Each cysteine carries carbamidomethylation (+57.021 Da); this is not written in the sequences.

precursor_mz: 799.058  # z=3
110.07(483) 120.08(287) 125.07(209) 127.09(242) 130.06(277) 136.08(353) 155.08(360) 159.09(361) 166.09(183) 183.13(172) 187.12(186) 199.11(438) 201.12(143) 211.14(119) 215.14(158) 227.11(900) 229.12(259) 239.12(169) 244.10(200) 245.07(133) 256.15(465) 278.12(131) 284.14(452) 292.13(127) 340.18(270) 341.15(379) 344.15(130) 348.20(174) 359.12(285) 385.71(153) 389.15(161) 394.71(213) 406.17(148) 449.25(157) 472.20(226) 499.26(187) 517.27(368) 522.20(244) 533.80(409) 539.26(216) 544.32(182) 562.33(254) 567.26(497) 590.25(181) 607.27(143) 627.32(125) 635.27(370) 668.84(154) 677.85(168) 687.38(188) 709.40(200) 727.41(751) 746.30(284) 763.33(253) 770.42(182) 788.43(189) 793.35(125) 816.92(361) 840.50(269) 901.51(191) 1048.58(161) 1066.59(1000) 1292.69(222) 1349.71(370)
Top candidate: LDENYQPWGPEPELPLHTLF
Confidence in the match: 99%
Molecular formula: C113H159N25O33
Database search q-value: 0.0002
Protein match: Lactoperoxidase (LPO, P22079)
Residues: 478-497
Organism: Homo sapiens
Peptide ends: one end was not made by the enzyme
Annotated peaks:
110.07(483)[imm(H)] 120.08(287)[imm(F)] 125.07(209)[?] 127.09(242)[int GP-CO] 130.06(277)[?] 136.08(353)[imm(Y)] 155.08(360)[int GP] 159.09(361)[imm(W)] 166.09(183)[y1] 183.13(172)[?] 187.12(186)[?] 199.11(438)[?] 201.12(143)[a2] 211.14(119)[?] 215.14(158)[int TL] 227.11(900)[?] 229.12(259)[b2] 239.12(169)[int HT] 244.10(200)[?] 245.07(133)[?] 256.15(465)[int PW-CO] 278.12(131)[?] 284.14(452)[int PW] 292.13(127)[int YQ] 340.18(270)[?] 341.15(379)[?] 344.15(130)[?] 348.20(174)[int PLH] 359.12(285)[?] 385.71(153)[?] 389.15(161)[?] 394.71(213)[?] 406.17(148)[int NYQ] 449.25(157)[int PLHT] 472.20(226)[b4] 499.26(187)[?] 517.27(368)[?] 522.20(244)[?] 533.80(409)[y9++] 539.26(216)[?] 544.32(182)[?] 562.33(254)[int PLHTL] 567.26(497)[int PWGPE] 590.25(181)[?] 607.27(143)[a5] 627.32(125)[?] 635.27(370)[b5] 668.84(154)[?] 677.85(168)[?] 687.38(188)[int PELPLH] 709.40(200)[y6-H2O] 727.41(751)[y6] 746.30(284)[b6-NH3] 763.33(253)[b6] 770.42(182)[?] 788.43(189)[?] 793.35(125)[?] 816.92(361)[y14++] 840.50(269)[y7] 901.51(191)[?] 1048.58(161)[y9-H2O] 1066.59(1000)[y9] 1292.69(222)[y11] 1349.71(370)[y12]

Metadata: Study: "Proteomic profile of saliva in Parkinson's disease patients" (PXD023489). The biological source of the sample is Homo sapiens. Experimental condition: material: saliva. Digestion enzyme: trypsin. The spectra were recorded on Q Exactive.